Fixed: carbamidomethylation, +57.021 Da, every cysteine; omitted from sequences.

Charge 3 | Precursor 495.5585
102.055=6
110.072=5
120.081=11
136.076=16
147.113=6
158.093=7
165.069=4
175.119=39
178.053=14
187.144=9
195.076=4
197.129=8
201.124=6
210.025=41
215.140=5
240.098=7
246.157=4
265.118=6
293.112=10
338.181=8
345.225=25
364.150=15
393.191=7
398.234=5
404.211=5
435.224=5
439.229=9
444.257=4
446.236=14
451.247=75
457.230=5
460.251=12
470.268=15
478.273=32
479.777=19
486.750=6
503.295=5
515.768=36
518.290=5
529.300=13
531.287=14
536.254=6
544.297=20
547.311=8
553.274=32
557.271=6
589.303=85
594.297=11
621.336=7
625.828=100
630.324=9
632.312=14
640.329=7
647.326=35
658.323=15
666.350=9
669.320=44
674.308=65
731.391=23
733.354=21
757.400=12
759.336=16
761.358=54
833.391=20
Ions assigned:
| m/z | ion |
|---|---|
| 175.119 | y(1) +R |
| 246.157 | y(2) +A |
| 345.225 | y(3) +V |
| 460.251 | y(4) +D |
| 531.287 | y(5) +A |
| 451.247 | y(8) 2+ +VRD |
| 515.768 | y(9) 2+ +E |
| 589.303 | y(10) 2+ +F |
| 669.320 | y(11) 2+ +C |
| 158.093 | y(1)-NH3 |
| 102.055 | immonium E |
| 120.081 | immonium F |
Candidate sequences:
  M[Oxidation]CFEVRDADVAR, probability 99%
Chemical formula: C60H97N19O21S2
Calculated mass: 1483.6548 Da
Error: -0.7 ppm
Explained intensity: 31%
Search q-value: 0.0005
Protein match: mitochondrial processing peptidase (CHLRE_12g523850v5, A8J5P7)
Position in protein: 394-405
Organism: Chlamydomonas reinhardtii
Precursor neutral mass: 1483.654 Da
Residues the ladder does not order: V5-D7

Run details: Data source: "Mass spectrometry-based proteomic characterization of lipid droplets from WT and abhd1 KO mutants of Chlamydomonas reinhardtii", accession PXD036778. Taxon: Chlamydomonas reinhardtii. The sample: material: isolated lipid droplets; treatment: nitrogen starvation; genotype: abhd1-1 knockout. Digestion was done with trypsin. Spectra were acquired on Q Exactive HF.